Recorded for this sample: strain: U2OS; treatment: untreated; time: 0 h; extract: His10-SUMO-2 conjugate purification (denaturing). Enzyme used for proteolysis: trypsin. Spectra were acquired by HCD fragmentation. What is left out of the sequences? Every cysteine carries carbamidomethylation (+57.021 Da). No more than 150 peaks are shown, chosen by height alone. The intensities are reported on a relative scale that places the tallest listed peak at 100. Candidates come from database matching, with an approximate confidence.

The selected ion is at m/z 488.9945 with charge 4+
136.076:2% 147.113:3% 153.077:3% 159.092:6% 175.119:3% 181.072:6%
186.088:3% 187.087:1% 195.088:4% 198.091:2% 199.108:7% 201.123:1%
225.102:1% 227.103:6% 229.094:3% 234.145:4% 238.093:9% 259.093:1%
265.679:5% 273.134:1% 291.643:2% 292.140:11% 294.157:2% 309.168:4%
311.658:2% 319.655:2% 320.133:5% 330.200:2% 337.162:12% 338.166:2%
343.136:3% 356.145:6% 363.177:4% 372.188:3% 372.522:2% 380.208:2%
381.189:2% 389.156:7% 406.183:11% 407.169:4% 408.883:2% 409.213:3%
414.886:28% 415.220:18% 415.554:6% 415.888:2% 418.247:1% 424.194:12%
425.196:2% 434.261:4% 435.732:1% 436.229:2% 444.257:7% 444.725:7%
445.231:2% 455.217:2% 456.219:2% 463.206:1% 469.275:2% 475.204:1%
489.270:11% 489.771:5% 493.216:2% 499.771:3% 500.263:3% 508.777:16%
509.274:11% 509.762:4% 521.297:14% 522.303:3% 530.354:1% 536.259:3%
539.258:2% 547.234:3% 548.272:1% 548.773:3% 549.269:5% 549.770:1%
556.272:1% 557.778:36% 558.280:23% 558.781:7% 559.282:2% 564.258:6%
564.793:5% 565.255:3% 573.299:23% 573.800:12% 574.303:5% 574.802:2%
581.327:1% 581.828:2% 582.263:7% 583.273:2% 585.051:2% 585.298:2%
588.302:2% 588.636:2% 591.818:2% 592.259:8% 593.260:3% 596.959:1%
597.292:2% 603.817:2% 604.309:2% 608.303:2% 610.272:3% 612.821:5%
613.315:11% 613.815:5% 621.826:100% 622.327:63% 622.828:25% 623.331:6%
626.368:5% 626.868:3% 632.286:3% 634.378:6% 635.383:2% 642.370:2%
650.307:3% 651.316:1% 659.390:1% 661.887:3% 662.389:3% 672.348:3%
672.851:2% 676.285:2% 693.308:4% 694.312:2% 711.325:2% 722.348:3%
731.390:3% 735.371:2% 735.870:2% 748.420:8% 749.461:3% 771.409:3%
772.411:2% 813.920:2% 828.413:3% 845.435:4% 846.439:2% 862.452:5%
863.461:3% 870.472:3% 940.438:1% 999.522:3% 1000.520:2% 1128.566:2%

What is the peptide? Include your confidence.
{"(+43.01)-HGVSWTPEEVEEARRK": "99%"}

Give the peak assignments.
147.11 [y1], 153.08 [a1], 159.09 [immonium W], 181.07 [b1], 199.11 [int. TP], 227.10 [int. PE], 238.09 [b2], 259.09 [int. EE], 265.68 [y4(2+)], 309.17 [a3], 330.20 [y5(2+)], 337.16 [b3], 338.17 [b3 isotope], 356.15 [int. PEE], 406.18 [b4-H2O], 414.89 [y10(3+)], 415.22 [y10(3+) isotope], 415.55 [y10(3+) 2nd isotope], 415.89 [y10(3+) 3rd isotope], 424.19 [b4], 425.20 [b4 isotope], 444.26 [y7(2+)], 499.77 [y8-H2O(2+)], 500.26 [y8-NH3(2+)], 508.78 [y8(2+)], 509.27 [y8(2+) isotope], 530.35 [y4], 573.30 [y9(2+)], 573.80 [y9(2+) isotope], 574.30 [y9(2+) 2nd isotope], 574.80 [y9(2+) 3rd isotope], 592.26 [b5-H2O], 593.26 [b5-H2O isotope], 610.27 [b5], 612.82 [y10-H2O(2+)], 613.32 [y10-NH3(2+)], 613.82 [y10-NH3(2+) isotope], 621.83 [y10(2+)], 622.33 [y10(2+) isotope], 622.83 [y10(2+) 2nd isotope], 623.33 [y10(2+) 3rd isotope], 642.37 [y5-NH3], 659.39 [y5], 672.35 [y11(2+)], 672.85 [y11(2+) isotope], 693.31 [b6-H2O], 694.31 [b6-H2O isotope], 711.33 [b6], 771.41 [y6-NH3], 772.41 [y6-NH3 isotope], 870.47 [y7-NH3], 999.52 [y8-NH3], 1000.52 [y8-NH3 isotope], 1128.57 [y9-NH3]

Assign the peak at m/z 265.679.
m/z 265.679, ion y4(2+), the last 4 residues (ARRK), charge 2+.

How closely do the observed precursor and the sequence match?
Calc. m/z 488.9948, error -0.6 ppm.

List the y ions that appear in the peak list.
y1, y4, y5, y7, y8, y9, y10 and y11.

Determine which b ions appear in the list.
b1, b2, b3, b4, b5 and b6.